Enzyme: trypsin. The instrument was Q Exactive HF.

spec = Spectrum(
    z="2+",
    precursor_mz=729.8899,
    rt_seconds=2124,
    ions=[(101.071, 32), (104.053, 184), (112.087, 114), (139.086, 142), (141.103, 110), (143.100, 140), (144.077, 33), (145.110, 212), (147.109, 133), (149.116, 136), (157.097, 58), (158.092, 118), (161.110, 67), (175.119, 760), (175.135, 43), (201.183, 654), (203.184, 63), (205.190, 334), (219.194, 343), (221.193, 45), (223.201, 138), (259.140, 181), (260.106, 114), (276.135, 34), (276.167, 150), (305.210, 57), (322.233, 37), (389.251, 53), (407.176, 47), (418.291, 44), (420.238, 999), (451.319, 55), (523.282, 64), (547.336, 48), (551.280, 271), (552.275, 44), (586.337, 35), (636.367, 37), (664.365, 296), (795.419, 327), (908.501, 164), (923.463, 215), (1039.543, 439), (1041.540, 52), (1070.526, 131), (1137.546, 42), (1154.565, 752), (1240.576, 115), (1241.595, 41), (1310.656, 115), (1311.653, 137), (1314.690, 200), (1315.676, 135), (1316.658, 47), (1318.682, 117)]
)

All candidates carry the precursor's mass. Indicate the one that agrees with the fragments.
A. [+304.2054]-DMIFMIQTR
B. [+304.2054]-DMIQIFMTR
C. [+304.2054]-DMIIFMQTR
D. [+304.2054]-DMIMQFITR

Pick D, [+304.2054]-DMIMQFITR. Matched b and y ion counts: 8 for A, 8 for B, 8 for C and 10 for D.

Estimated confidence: high
Annotated peaks: 101.071 imm Q, 104.053 imm M, 112.087 imm R-NH3, 158.092 y1-NH3, 175.119 y1, 259.140 y2-NH3, 260.106 internal-MQ, 276.135 internal-QF, 276.167 y2, 305.210 intact tag, 389.251 y3, 407.176 internal-MQF, 420.238 b1, 523.282 a2, 551.280 b2, 636.367 a3, 664.365 b3, 908.501 y7, 923.463 b5, 1039.543 y8, 1070.526 b6